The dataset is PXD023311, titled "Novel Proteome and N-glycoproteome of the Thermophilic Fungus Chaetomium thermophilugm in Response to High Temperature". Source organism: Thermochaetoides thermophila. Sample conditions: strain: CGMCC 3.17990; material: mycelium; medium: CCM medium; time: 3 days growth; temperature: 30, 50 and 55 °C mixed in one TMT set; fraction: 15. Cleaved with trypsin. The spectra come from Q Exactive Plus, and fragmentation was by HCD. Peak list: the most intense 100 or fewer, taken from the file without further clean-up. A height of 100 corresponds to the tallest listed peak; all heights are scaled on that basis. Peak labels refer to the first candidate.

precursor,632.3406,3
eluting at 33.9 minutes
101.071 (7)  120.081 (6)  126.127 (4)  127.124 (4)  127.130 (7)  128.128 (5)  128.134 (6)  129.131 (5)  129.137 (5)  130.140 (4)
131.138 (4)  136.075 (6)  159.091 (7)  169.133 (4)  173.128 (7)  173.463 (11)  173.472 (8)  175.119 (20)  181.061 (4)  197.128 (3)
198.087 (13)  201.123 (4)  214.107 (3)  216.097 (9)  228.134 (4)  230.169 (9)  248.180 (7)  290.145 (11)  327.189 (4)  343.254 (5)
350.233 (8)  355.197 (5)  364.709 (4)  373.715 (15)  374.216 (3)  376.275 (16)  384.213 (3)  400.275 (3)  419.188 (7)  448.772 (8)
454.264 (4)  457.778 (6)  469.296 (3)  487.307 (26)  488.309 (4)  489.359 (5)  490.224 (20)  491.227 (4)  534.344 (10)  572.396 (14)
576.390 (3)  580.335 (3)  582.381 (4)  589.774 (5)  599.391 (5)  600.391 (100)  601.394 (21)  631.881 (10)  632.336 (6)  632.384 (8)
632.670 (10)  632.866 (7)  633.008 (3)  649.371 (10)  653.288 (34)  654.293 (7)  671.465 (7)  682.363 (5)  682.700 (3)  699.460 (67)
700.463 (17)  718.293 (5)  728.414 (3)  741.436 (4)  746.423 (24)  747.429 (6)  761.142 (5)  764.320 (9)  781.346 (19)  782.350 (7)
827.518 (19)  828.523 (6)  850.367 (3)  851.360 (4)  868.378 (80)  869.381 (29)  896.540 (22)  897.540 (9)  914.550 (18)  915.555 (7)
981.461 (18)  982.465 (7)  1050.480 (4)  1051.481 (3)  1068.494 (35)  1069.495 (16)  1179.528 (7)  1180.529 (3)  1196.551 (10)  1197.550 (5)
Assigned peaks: imm(Q) 101.07 | tag reporter 126.13 | tag reporter 127.12 | tag reporter 127.13 | tag reporter 128.13 | tag reporter 128.13 | tag reporter 129.13 | tag reporter 129.14 | tag reporter 130.14 | tag reporter 131.14 | imm(Y) 136.08 | internal-SL-CO 173.13 | y_1 175.12 | internal-QS-H2O 198.09 | internal-SL 201.12 | internal-QS 216.10 | internal-VQ 228.13 | whole tag 230.17 | y_2 290.15 | b_1 343.25 | b_2 400.28 | y_3 419.19 | b_3-H2O 469.30 | b_3 487.31 | b_3 M+1 488.31 | y_4 490.22 | y_4 M+1 491.23 | a_4 572.40 | b_4-H2O 582.38 | y_10-H2O²⁺ 589.77 | b_4 600.39 | b_4 M+1 601.39 | parent³⁺ 632.34 | parent³⁺ M+1 632.67 | parent³⁺ M+2 633.01 | y_5 653.29 | y_5 M+1 654.29 | a_5 671.47 | b_5 699.46 | b_5 M+1 700.46 | y_6-NH3 764.32 | y_6 781.35 | y_6 M+1 782.35 | b_6 827.52 | b_6 M+1 828.52 | y_7-H2O 850.37 | y_7-NH3 851.36 | y_7 868.38 | y_7 M+1 869.38 | b_7-H2O 896.54 | b_7-H2O M+1 897.54 | b_7 914.55 | b_7 M+1 915.56 | y_8 981.46 | y_8 M+1 982.47 | y_9-H2O 1050.48 | y_9-H2O M+1 1051.48 | y_9 1068.49 | y_9 M+1 1069.50 | y_10-NH3 1179.53 | y_10-NH3 M+1 1180.53 | y_10 1196.55 | y_10 M+1 1197.55
Putative peptide: [TMT6plex]-IGSLVQSLSQYAEDR, 0.99
Chemical formula: C79[13C]4H136N21[15N]O28; Precursor error: +0.0 ppm; Intensity explained: 78%; Cleavages seen: 14 of 14; Protein: Exocyst complex component SEC15 (CTHT_0022530, G0S4E5); Order not fixed by the main ion series: none